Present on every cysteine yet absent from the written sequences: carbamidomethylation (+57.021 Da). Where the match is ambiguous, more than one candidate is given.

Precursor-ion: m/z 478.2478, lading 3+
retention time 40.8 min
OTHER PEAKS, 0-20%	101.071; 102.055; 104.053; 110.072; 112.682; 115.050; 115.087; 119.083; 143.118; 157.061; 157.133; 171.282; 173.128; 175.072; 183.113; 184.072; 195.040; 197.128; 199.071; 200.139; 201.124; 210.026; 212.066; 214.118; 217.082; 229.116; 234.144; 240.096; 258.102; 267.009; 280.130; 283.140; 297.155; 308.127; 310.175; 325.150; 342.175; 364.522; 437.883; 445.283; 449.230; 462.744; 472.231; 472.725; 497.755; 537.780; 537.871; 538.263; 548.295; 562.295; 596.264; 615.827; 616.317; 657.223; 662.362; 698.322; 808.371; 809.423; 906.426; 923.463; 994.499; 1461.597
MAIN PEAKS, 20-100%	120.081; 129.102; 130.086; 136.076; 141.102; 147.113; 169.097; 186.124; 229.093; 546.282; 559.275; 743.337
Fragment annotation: 120.081 -> F immonium, 129.102 -> y1-H2O, 130.086 -> y1-NH3, 147.113 -> y1, 212.066 -> b2-NH3, 229.093 -> b2, 283.140 -> internal-PAN, 325.150 -> b3-NH3, 342.175 -> b3, 364.522 -> y10+++, 497.755 -> y9++, 546.282 -> y10++, 662.362 -> y6, 809.423 -> y7, 906.426 -> y8-NH3, 923.463 -> y8, 994.499 -> y9
Putative IDs:
1. NNIPANFTRSGNK (prob. 99%)
Explained intensity: 40%; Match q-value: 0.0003; From protein: UAP56-interacting factor (FYTTD1, Q96QD9); Position in protein: 167-179; Observed mass: 1431.722 Da

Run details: The sample comes from Homo sapiens. Sarkosyl-insoluble pellets dissolved in hexafluoroisopropanol, dried, reduced/alkylated in urea, digested with Lys-C then trypsin, desalted on C18/Poros R3 stage tips; label-free LC-MS/MS on Q Exactive Plus Orbitrap. Proteolytic enzyme: trypsin. These are HCD spectra.